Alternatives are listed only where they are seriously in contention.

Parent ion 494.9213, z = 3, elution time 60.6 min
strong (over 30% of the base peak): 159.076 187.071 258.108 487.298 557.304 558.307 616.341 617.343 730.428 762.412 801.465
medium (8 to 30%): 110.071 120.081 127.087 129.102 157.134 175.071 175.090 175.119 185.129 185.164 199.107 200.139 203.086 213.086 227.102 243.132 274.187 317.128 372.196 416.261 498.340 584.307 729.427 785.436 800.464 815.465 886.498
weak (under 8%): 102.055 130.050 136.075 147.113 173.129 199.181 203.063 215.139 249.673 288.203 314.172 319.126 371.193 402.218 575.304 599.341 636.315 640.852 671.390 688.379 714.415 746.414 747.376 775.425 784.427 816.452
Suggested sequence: DSLSGHATSEPLLR
Assignment confidence: highly likely, 90%
Molecular formula: C62H103N19O23
Monoisotopic mass: 1481.7474 Da
Error: -3.6 ppm
Intensity explained: 11%
Bonds covered: 8 of 13
What each peak is:
- 175.119: y1
- 288.203: y2
- 498.340: y4
- 249.673: y4++
- 714.415: y6
- 815.465: y7
- 886.498: y8
- 584.307: y11++
- 640.852: y12++
- 203.063: b2
- 575.304: y11-H2O++
- 175.071: a2
- 102.055: imm(E)
- 110.071: imm(H)
Likely co-fragmented peptide: DAALEAGAIR (2+, m/z 493.77): b2 187.071, b3 258.108, b4 371.193, y4 416.261, y5 487.298, y6 616.341, y7 729.427, y8 800.464

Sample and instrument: Protein cleavage by trypsin. Tandem mass spectra were obtained on Orbitrap Exploris 480 by means of HCD fragmentation.